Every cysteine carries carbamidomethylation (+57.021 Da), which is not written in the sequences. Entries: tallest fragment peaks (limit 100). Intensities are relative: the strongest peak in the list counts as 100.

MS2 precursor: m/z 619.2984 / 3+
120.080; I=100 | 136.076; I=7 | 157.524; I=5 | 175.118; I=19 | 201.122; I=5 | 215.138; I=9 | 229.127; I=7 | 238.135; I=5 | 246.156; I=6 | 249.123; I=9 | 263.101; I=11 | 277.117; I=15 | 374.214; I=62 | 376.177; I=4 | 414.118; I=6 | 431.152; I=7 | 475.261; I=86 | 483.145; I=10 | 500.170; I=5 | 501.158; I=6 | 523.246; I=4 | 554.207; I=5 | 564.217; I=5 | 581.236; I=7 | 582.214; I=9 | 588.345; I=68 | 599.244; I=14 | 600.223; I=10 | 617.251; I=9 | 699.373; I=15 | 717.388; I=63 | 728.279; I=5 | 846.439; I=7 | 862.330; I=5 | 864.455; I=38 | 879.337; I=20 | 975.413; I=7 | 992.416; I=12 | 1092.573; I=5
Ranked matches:
#1 SGGDNSVFDIFELTGAAR - 0.99
Mods: none
Error: -0.8 ppm
Intensity explained: 83%
Bonds covered: 10 of 17
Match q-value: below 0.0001
Residues whose order the peaks leave open: S1-N5, S6-V7, D9-I10, G15-A16
Annotated peaks: 120.080 = F immonium | 175.118 = y1 | 215.138 = LT internal | 229.127 = y2-NH3 | 238.135 = y5(2+) | 246.156 = y2 | 249.123 = FE-CO internal | 263.101 = FD internal | 277.117 = FE internal | 374.214 = y4 | 431.152 = b5 | 475.261 = y5 | 500.170 = b6-H2O | 501.158 = b6-NH3 | 588.345 = y6 | 599.244 = b7-H2O | 600.223 = b7-NH3 | 617.251 = b7 | 699.373 = y7-H2O | 717.388 = y7 | 846.439 = y8-H2O | 864.455 = y8 | 1092.573 = y10

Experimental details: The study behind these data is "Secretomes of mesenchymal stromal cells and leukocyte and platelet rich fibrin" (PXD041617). The analysed material came from Homo sapiens. The protein sample was treated with trypsin for digestion. Spectra from LTQ Orbitrap Elite, fragmentation method HCD.